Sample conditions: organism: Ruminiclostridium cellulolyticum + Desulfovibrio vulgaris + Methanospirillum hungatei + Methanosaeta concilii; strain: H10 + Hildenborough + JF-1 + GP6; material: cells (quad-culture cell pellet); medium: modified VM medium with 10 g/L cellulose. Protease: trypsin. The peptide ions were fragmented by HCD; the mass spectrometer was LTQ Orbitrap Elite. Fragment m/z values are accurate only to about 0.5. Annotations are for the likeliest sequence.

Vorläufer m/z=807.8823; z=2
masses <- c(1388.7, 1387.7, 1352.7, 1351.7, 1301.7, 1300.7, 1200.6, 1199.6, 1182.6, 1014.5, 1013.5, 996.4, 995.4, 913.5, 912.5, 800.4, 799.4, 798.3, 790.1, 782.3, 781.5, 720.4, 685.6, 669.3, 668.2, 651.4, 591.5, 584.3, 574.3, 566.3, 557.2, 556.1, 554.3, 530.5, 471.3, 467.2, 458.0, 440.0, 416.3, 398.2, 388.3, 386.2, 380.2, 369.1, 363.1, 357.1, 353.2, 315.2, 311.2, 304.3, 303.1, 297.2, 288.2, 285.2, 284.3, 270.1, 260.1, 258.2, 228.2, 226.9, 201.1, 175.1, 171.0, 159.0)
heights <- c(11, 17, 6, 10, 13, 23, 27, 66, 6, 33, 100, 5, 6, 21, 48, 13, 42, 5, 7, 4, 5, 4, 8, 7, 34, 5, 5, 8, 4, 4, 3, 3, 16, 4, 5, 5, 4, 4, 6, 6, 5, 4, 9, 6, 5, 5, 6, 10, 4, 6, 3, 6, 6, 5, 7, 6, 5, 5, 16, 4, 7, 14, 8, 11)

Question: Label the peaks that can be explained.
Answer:
ion	m/z
y8	1013.5
y9	1199.6
y7	912.5
y5	668.2
y8 isotope	1014.5
y9 isotope	1200.6
y10	1300.7
y7 isotope	913.5
y11	1387.7
b3	228.2
y4	554.3
y1	175.1
y10 isotope	1301.7
W immonium	159.0
y11 isotope	1388.7
b4	315.2
b6-H2O	584.3
y5 isotope	669.3
y9-NH3	1182.6
b4-H2O	297.2
b5-H2O	398.2
b5	416.3
y8-H2O	995.4
y2	304.3
a5	388.3
y3	467.2
a6	574.3

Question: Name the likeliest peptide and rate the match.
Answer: GGISTWTLMNSYER (confidence 0.99)

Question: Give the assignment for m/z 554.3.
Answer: m/z 554.3 is labelled y4, which refers to the last 4 residues (SYER), charge 1+.

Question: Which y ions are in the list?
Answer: y1, y2, y3, y4, y5, y7, y8, y9, y10 and y11.

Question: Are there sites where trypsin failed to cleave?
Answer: None were missed.